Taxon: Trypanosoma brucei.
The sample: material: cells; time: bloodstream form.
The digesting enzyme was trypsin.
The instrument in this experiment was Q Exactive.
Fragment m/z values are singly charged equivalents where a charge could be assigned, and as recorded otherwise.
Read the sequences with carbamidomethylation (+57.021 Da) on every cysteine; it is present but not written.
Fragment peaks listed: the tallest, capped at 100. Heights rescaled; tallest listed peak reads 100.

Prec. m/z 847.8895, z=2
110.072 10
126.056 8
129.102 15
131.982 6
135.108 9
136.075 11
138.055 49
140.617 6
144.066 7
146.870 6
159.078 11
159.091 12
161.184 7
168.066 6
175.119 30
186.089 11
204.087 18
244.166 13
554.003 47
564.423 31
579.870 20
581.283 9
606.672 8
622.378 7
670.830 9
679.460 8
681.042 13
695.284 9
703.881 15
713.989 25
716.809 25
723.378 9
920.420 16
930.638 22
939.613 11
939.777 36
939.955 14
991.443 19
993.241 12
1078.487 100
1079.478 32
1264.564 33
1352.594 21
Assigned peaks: y9+ = 1078.487, y11+ = 1264.564, y1+ = 175.119, y8+ = 991.443, y7+ = 920.420, b2+ = 159.078
Peptide matches:
- SAGQSSVSACEEDVIR | 0.90
Chemical formula: C66H111N21O29S | Monoisotopic mass: 1693.7577 Da | Precursor mass error: +4.0 ppm | Intensity explained: 27% | Bond coverage: 6 of 15 | Protein: Uncharacterized protein (Tb08.4A8.570, Q57UW5) | Residues: 1151-1166 | Protein's organism: Trypanosoma brucei | Measured neutral mass: 1693.764 Da | Order taken from the database: S1-A2, G3-S5, S6-V7, C10-I15